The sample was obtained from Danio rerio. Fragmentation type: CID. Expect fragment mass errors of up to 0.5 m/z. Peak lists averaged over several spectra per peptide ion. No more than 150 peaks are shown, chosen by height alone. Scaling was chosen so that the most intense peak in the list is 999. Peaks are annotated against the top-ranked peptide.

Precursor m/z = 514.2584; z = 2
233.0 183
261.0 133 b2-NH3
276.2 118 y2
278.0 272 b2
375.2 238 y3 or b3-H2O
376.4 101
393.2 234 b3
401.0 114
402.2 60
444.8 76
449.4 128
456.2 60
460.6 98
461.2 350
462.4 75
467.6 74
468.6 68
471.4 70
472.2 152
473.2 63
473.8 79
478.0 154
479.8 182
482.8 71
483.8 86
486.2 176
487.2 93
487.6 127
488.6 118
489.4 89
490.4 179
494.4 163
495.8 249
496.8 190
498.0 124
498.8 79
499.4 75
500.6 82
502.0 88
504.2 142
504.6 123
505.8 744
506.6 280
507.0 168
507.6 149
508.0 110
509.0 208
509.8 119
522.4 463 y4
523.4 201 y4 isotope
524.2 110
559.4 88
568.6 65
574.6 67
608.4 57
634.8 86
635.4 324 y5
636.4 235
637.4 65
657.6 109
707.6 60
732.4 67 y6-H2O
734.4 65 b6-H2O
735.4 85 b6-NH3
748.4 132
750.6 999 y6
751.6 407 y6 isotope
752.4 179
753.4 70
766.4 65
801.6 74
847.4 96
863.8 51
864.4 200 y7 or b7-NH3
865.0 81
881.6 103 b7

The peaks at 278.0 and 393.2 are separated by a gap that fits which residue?
Measured gap 115.2 versus residue mass 115.0: a match to aspartate (D).

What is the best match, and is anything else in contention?
YNDLFVEK
Estimated confidence: 99%

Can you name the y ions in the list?
y2, y4, y5 and y6.